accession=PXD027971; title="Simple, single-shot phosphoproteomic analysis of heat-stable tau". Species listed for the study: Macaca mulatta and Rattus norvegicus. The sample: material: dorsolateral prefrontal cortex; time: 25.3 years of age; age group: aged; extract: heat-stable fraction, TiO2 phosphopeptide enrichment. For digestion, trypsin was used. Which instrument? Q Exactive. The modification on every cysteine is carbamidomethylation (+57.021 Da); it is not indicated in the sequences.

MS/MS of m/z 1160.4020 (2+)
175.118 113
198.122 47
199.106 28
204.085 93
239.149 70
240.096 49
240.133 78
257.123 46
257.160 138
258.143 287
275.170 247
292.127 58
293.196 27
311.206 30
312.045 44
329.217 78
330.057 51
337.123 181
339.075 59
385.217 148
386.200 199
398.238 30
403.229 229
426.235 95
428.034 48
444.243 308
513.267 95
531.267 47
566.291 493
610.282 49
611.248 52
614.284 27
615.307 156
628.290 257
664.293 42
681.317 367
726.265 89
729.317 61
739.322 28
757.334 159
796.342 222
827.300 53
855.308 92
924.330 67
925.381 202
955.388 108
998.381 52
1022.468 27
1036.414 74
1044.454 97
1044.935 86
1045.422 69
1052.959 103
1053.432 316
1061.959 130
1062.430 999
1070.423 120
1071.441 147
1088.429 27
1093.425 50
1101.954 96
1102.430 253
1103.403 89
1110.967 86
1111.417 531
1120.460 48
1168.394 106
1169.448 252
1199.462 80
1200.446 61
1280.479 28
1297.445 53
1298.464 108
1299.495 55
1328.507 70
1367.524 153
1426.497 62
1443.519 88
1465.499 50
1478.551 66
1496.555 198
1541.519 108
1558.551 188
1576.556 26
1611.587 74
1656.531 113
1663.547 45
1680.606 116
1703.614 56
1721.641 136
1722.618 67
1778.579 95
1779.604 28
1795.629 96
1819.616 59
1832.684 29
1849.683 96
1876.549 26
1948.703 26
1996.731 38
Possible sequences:
#1 KSLDS(+79.97)DES(+79.97)EDEEDDYQQK: 99%
Molecular formula: C86H132N22O49P2
Monoisotopic mass: 2318.7989 Da
Error: -4.1 ppm
Matched intensity: 52%
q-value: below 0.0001
Protein: PDGFA associated protein 1 (PDAP1, F7BKG0)
Residues: 66-83
Taxon: Macaca mulatta
Precursor neutral mass: 2318.789 Da
Order taken from the database: K1-L3, S8-E9, D10-E11, Q17-K18
Marked peaks: 275.170 -> y2; 403.229 -> y3; 566.291 -> y4; 681.317 -> y5; 796.342 -> y6; 925.381 -> y7; 1169.448 -> y9; 1465.499 -> y11; 1876.549 -> y14; 329.217 -> b3; 444.243 -> b4; 611.248 -> b5; 726.265 -> b6; 855.308 -> b7; 257.160 -> y2-18; 258.143 -> y2-17; 385.217 -> y3-18; 386.200 -> y3-17; 664.293 -> y5-17; 1036.414 -> y8-18; 1280.479 -> y10-18; 1367.524 -> y11-98; 1496.555 -> y12-98; 1611.587 -> y13-98; 1778.579 -> y14-98; 198.122 -> b2-18; 199.106 -> b2-17; 311.206 -> b3-18; 426.235 -> b4-18; 513.267 -> b5-98; 628.290 -> b6-98; 757.334 -> b7-98; 924.330 -> b8-98; 1168.394 -> b10-98; 1297.445 -> b11-98; 1426.497 -> b12-98; 1541.519 -> b13-98; 1656.531 -> b14-98; 1819.616 -> b15-98; 1111.417 -> p-98^2+; 257.123 -> internal QQ; 292.127 -> internal YQ